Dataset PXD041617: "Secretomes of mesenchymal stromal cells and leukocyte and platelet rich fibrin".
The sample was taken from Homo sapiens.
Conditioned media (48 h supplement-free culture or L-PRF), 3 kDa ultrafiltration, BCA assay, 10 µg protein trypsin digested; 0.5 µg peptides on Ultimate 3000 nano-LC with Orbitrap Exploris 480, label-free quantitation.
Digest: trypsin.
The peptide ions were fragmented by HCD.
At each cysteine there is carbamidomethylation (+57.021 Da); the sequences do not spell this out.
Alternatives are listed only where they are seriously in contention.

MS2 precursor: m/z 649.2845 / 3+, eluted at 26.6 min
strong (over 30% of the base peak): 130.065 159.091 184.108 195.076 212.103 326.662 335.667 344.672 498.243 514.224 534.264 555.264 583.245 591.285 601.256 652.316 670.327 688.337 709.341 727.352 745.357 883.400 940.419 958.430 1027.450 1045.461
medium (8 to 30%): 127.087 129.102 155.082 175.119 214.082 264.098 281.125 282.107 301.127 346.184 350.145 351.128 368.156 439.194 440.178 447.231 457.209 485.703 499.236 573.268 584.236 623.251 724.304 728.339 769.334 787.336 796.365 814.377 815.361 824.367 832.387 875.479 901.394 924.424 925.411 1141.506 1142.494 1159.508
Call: NPSSAGSWNSGS[-18.0106]SGPGSTGNR (55%) / NPSSAGSWNSGSS[-18.0106]GPGSTGNR (35%)
Same sequence; the site is what is uncertain.
Protein match: Fibrinogen alpha chain (FGA, P02671)
Neutral mass: 1944.832 Da
Interpreted peaks under the best match:
y7	688.337
immonium W	159.091
y7²⁺	344.672
y8	745.357
b2	212.103
y6	591.285
y7-H2O	670.327
y10-H2O	883.400
y11	958.430
y5	534.264
y12	1045.461
b6	514.224
b2-NH3	195.076
y7-H2O²⁺	335.667
y11-H2O	940.419
y8-H2O	727.352
b7	601.256
b7-H2O	583.245
a2	184.108
y12-H2O	1027.450
y9	832.387
y4	447.231
b3-NH3	282.107
y9-H2O	814.377
int(GP)	155.082
y1	175.119
y8-NH3	728.339
y3	346.184
b5-H2O	439.194
int(GP-CO)	127.087
b3-H2O	281.125
y9-NH3	815.361
b7-NH3	584.236
y13-H2O	1141.506
b4-H2O	368.156
b5	457.209
y6-H2O	573.268
b5-NH3	440.178
int(SGS[-18.0106])	214.082
y13	1159.508
b8	787.336
y18²⁺	824.367
int(WN)	301.127